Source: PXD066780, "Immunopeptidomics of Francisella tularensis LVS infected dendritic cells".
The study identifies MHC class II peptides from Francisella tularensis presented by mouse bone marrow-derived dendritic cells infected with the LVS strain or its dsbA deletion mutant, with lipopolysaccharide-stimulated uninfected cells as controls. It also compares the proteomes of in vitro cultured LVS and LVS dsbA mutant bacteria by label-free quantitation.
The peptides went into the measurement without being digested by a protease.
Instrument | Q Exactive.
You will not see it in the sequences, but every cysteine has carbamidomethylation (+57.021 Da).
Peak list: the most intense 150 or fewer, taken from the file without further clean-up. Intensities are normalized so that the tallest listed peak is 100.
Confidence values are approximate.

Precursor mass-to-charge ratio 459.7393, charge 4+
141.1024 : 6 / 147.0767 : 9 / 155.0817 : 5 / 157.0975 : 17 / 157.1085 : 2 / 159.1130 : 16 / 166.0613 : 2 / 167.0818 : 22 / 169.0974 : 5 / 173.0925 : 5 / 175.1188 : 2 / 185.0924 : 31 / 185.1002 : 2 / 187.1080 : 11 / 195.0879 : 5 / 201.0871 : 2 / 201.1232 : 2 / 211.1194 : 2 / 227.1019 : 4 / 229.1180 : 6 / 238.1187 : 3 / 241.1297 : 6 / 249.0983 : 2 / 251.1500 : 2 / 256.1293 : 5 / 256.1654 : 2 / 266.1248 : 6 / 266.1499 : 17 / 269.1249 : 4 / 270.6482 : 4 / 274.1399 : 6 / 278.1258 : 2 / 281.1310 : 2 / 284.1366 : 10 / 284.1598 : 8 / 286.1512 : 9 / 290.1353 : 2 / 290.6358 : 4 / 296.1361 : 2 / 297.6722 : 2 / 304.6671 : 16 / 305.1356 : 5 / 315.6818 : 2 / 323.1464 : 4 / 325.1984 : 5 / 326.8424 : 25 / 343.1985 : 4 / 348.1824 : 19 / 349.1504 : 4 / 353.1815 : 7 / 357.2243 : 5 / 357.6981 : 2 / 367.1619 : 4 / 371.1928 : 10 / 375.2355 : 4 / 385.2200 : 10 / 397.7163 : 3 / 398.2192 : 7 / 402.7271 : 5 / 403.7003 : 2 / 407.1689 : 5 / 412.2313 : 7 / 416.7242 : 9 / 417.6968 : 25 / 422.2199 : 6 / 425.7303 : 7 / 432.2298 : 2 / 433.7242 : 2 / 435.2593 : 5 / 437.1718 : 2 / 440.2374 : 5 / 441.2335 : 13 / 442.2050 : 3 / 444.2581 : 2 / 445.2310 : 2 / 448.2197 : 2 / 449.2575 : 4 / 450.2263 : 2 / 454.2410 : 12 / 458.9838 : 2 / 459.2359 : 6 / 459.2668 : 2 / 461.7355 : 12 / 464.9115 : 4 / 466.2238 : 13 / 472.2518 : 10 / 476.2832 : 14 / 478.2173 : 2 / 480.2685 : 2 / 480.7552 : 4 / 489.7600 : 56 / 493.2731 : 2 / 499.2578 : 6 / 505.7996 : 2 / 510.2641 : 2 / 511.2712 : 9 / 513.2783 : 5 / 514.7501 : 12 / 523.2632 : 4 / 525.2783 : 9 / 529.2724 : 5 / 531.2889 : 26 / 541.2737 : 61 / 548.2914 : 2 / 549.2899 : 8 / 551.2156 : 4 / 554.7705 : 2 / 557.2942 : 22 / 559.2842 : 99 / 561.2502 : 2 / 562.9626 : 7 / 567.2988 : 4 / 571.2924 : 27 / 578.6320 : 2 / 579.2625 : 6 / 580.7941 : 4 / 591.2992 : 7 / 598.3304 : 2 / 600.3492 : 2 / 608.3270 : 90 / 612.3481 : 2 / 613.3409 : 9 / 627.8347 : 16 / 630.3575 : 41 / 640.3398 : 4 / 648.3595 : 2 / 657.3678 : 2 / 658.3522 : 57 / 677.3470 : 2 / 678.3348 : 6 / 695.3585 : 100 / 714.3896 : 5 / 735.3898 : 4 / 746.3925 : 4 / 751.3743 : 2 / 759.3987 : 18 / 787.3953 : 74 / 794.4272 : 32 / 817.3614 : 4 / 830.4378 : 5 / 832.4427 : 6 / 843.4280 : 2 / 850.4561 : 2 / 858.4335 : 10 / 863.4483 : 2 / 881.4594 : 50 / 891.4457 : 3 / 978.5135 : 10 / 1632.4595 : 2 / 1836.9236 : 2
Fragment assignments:
147.08  y1 +Q
284.14  y2 +H
440.24  y3 +R
511.27  y4 +A
608.33  y5 +P
304.67  y5++
695.36  y6 +S
348.18  y6++
794.43  y7 +V
397.72  y7++
881.46  y8 +S
441.23  y8++
978.51  y9 +P
489.76  y9++
326.84  y9+++
525.28  y10++ +A
286.15  b2 +RE
385.22  b3 +V
472.25  b4 +S
559.28  b5 +S
658.35  b6 +V
787.40  b7 +E
858.43  b8 +A
571.29  b11++ +PSV
266.12  y2-H2O
591.30  y5-NH3
677.35  y6-H2O
678.33  y6-NH3
863.45  y8-H2O
432.23  y8-H2O++
480.76  y9-H2O++
580.79  y11-H2O++
269.12  b2-NH3
454.24  b4-H2O
541.27  b5-H2O
640.34  b6-H2O
357.22  a3
444.26  a4
531.29  a5
630.36  a6
759.40  a7
830.44  a8
141.10  AP-CO internal
157.10  PS-CO internal
159.11  VS-CO internal
167.08  PS-H2O internal
169.10  AP internal
173.09  EA-CO internal
185.09  PS internal
187.11  VS internal
201.09  EA internal
201.12  EV-CO internal
229.12  EV internal
238.12  APS-H2O internal
256.13  APS internal
266.15  PSV-H2O internal
274.14  VSS internal
284.16  PSV internal
325.20  PAR internal
371.19  PSVS internal
412.23  SPAR internal
What it could be:
  REVSSVEAPSVSPARHQ (confidence 99%)
Formula: C76H126N26O27 | Calculated monoisotopic mass: 1834.9286 Da | Bonds covered: 15 of 16 | From protein: Low-density lipoprotein receptor-related protein 12 (Lrp12, Q8BUJ9) | Taxon: Mus musculus | Observed mass: 1834.928 Da